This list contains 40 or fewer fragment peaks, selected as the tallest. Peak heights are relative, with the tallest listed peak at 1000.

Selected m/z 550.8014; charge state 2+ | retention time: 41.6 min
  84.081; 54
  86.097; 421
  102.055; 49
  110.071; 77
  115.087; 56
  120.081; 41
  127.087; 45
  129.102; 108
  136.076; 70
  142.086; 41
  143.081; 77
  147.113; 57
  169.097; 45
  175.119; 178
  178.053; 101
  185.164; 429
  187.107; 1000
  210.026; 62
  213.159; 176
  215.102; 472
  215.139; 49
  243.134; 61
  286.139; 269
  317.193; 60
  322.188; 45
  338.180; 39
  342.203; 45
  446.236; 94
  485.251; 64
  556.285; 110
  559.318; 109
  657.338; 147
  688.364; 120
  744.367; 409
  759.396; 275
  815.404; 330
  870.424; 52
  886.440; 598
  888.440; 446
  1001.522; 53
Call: VLEAEIEAAR [very strong]
PTMs: none; Precursor mass error: +0.8 ppm; Matched intensity: 36%; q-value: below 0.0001; Protein match: Methyltransferase (RAM_32170, A0A9R0P210); Position in protein: 17-26; Observed mass: 1099.588 Da; Residues whose order the peaks leave open: none
Interpreted peaks: 86.097 -> imm. L/I, 102.055 -> imm. E, 175.119 -> y1, 185.164 -> a2, 213.159 -> b2, 317.193 -> y3, 342.203 -> b3, 446.236 -> y4, 559.318 -> y5, 688.364 -> y6, 759.396 -> y7, 870.424 -> y8-H2O, 888.440 -> y8, 1001.522 -> y9
Probable second peptide in the scan: DVAASTAFYR (2+), giving 215.102 -> b2, 286.139 -> b3, 338.180 -> y2, 485.251 -> y3, 556.285 -> y4, 657.338 -> y5, 744.367 -> y6, 815.404 -> y7, 886.440 -> y8

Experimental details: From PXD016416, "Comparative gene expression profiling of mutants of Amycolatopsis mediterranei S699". Sample organism: Amycolatopsis mediterranei S699. Sample details: material: cells. Digested with trypsin. MS/MS acquired on Q Exactive.